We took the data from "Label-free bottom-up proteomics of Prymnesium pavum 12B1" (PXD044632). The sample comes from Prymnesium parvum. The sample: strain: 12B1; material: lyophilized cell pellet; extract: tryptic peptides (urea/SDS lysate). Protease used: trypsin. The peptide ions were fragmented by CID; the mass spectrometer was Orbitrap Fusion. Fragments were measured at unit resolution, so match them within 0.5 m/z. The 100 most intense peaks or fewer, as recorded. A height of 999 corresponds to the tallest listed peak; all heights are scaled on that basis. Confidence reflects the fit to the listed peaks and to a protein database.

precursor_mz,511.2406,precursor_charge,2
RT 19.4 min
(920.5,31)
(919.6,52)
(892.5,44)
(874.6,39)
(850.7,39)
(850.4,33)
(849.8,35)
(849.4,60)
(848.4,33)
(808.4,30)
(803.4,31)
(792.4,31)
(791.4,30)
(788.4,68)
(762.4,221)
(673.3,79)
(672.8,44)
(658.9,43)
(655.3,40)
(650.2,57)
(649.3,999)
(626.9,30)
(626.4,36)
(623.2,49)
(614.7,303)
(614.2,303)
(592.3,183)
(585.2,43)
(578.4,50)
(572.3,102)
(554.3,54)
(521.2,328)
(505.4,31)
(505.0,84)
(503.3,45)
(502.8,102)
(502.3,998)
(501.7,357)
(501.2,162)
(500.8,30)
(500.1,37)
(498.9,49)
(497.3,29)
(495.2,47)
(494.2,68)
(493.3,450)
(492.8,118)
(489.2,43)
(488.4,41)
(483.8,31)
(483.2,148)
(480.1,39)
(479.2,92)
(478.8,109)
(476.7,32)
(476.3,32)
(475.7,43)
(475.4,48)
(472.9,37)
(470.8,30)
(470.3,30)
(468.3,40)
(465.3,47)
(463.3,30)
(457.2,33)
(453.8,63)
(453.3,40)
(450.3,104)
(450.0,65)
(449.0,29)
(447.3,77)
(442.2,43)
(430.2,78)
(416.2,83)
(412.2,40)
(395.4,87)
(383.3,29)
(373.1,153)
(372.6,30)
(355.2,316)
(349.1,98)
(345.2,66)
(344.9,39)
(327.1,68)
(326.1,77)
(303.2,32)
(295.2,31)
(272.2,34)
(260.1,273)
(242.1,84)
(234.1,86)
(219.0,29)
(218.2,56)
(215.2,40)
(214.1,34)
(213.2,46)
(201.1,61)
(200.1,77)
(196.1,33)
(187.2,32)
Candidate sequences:
#1 DGSLGAATDSK, confident
PTMs: none; Monoisotopic mass: 1020.4724 Da; Precursor error: -5.6 ppm; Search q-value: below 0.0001; Protein: 6-phosphogluconolactonase (AB1Y20_000042, A0AB34K882); Residues: 125-135; Observed mass: 1020.467 Da
Assignments: 234.1 is y2, 349.1 is y3, 450.3 is y4, 521.2 is y5, 592.3 is y6, 649.3 is y7, 762.4 is y8, 849.4 is y9, 260.1 is b3, 373.1 is b4, 430.2 is b5, 501.2 is b6, 572.3 is b7, 673.3 is b8, 788.4 is b9, 416.2 is y9-H2O²⁺, 242.1 is b3-H2O, 355.2 is b4-H2O, 412.2 is b5-H2O, 483.2 is b6-H2O, 554.3 is b7-H2O, 655.3 is b8-H2O, 345.2 is a4, 502.3 is p-H2O²⁺, 650.2 is y7+i